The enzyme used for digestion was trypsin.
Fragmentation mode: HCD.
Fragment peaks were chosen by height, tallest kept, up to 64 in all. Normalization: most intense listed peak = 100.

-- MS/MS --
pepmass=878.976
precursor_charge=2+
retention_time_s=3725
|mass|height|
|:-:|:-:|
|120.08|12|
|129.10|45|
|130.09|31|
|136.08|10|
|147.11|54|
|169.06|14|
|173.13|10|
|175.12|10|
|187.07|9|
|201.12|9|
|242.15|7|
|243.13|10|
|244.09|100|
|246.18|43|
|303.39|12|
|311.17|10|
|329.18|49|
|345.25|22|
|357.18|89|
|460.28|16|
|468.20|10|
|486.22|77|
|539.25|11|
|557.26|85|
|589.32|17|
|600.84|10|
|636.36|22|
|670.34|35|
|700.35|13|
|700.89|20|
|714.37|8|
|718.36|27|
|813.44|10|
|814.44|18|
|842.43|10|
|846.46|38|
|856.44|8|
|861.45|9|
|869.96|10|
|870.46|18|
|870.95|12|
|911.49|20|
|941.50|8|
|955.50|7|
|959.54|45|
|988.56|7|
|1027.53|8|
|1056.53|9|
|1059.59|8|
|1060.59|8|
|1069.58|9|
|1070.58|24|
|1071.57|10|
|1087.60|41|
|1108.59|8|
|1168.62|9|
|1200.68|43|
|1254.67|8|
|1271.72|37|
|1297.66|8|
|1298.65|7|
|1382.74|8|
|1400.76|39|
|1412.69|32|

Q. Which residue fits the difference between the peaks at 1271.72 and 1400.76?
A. A residue mass of 129.04, that of glutamate (E), matches the observed gap of 129.04.

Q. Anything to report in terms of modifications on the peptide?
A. Reportable modification: yes; acetylation on the N-terminus.

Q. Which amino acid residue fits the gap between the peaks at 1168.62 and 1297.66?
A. That is a gap of 129.04, so it matches glutamate (E) (residue mass 129.04).

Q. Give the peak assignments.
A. 147.11 = y1 +K; 246.18 = y2 +V; 345.25 = y3 +V; 460.28 = y4 +D; 589.32 = y5 +E; 718.36 = y6 +E; 846.46 = y7 +K; 959.54 = y8 +L; 1087.60 = y9 +Q; 1200.68 = y10 +L; 600.84 = y10++; 1271.72 = y11 +A; 636.36 = y11++; 1400.76 = y12 +E; 700.89 = y12++; 814.44 = y15++ +GGI; 187.07 = b2 +[+42.0106]-SG; 244.09 = b3 +G; 357.18 = b4 +I; 486.22 = b5 +E; 557.26 = b6 +A; 670.34 = b7 +L; 911.49 = b9 +QL; 1168.62 = b11 +KE; 1297.66 = b12 +E; 1412.69 = b13 +D; 129.10 = y1-H2O; 130.09 = y1-NH3; 700.35 = y6-H2O; 1069.58 = y9-H2O; 1070.58 = y9-NH3; 1382.74 = y12-H2O; 169.06 = b2-H2O; 468.20 = b5-H2O; 539.25 = b6-H2O; 329.18 = a4; 869.96 = parent-H2O++; 870.46 = parent-NH3++; 242.15 = int LQ; 243.13 = int IE

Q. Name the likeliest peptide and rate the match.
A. [+42.0106]-SGGIEALQLKEEDVVK
Reliability: high, 99%

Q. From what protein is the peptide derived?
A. Small ribosomal subunit protein uS2 (AWC38_SpisGene17886, A0A2B4RJH4), residues 2 to 17.